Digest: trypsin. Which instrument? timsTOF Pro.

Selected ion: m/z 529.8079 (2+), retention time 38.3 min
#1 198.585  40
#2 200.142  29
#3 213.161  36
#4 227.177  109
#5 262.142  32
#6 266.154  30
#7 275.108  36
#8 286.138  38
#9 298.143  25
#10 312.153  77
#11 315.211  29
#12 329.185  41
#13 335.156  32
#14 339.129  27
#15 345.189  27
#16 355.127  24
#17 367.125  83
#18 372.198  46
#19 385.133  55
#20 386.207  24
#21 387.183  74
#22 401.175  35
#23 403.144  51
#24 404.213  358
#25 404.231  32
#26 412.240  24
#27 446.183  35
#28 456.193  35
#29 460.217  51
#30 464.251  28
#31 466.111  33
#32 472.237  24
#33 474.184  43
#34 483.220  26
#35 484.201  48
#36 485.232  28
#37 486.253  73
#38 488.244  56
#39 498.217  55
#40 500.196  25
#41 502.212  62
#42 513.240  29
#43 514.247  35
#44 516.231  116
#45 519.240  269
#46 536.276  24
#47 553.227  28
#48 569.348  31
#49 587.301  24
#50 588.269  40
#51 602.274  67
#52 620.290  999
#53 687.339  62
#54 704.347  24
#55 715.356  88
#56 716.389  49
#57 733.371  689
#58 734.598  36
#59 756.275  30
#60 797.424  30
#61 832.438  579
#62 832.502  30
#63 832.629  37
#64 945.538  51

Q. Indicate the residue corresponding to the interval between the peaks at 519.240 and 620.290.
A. They sit 101.050 apart, and that matches threonine (T) (residue mass 101.048).

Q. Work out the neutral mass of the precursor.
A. Using (m/z − 1.00728) × 2, the mass is 1057.601 Da.

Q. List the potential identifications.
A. LIVITDGEAK 99%

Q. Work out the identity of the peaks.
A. 213.161 [int(IV)] | 227.177 [b2] | 329.185 [y3-H2O] | 386.207 [y4-H2O] | 387.183 [y4-NH3] | 403.144 [int(TDGE)] | 404.213 [y4] | 502.212 [y5-NH3] | 519.240 [y5] | 602.274 [y6-H2O] | 620.290 [y6] | 715.356 [y7-H2O] | 733.371 [y7] | 832.438 [y8]

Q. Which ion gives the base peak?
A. The ion observed at m/z 620.290 is y6. It represents the last 6 residues (TDGEAK), charge 1+.